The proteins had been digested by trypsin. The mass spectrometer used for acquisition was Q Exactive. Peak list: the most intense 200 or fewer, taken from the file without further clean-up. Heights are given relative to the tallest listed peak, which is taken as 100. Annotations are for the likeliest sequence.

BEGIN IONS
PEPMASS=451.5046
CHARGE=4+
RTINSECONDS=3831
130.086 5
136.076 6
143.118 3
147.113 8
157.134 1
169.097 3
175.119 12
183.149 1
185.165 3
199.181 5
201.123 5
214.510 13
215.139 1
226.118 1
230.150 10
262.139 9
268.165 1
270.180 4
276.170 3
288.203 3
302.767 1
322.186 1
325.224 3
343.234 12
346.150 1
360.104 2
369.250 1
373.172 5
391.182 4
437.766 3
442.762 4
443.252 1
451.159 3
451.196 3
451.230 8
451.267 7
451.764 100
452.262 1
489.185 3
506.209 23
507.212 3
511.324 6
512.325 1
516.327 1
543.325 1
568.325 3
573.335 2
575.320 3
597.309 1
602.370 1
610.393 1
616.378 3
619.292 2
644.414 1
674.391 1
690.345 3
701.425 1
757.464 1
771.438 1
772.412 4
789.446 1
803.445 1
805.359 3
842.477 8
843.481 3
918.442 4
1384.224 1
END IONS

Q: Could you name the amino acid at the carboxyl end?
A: K, lysine.

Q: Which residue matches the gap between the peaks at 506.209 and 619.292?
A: The two peaks differ by 113.083; this matches leucine or isoleucine (L/I), residue mass 113.084.

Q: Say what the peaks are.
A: 147.11 = y1 +K | 262.14 = y2 +N[+0.9840] | 391.18 = y3 +E | 506.21 = y4 +N[+0.9840] | 619.29 = y5 +L | 805.36 = y7 +DA | 918.44 = y8 +I | 597.31 = y10++ +FK | 230.15 = b2 +TK | 343.23 = b3 +I | 511.32 = b5 +PA | 610.39 = b6 +V | 757.46 = b7 +F | 771.44 = b14++ | 130.09 = y1-NH3 | 373.17 = y3-H2O | 489.19 = y4-NH3 | 842.48 = y15-H2O++ | 325.22 = b3-H2O | 169.10 = internal PA | 268.17 = internal PAV | 276.17 = internal FK | 360.10 = internal N[+0.9840]EN[+0.9840] | 543.33 = internal PAVFK | 507.21 = y4 iso1 | 512.33 = b5 iso1

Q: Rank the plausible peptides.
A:
#1 TKIPAVFKIDALN[+0.9840]EN[+0.9840]K, 99%

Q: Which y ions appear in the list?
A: y1, y2, y3, y4, y5, y7, y8 and y10.